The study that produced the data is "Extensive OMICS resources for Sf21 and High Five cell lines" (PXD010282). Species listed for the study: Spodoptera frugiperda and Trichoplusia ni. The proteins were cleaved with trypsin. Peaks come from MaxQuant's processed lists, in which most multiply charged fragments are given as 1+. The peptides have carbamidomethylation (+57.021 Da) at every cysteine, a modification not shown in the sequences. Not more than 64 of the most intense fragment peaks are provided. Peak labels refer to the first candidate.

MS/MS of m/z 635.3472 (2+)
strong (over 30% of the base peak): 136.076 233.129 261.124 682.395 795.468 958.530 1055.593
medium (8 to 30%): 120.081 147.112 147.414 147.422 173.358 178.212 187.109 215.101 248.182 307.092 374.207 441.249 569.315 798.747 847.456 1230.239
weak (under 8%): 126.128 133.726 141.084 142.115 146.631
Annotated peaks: y1 at 147.112, y3 at 441.249, y4 at 569.315, y5 at 682.395, y6 at 795.468, y7 at 958.530, y8 at 1055.593, b2 at 215.101, a2 at 187.109, int PY-CO at 233.129, int PY at 261.124, int PYL at 374.207, immonium F at 120.081, immonium Y at 136.076
Putative IDs:
1. VDPYLIQFFK | 99%
Mods: none
Molecular formula: C64H92N12O15
Theoretical neutral mass: 1268.6805 Da
Mass error: -0.5 ppm
Share of listed intensity explained: 77%
Bond coverage: 7 of 9
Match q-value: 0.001
Stretches of unproven order: V1-D2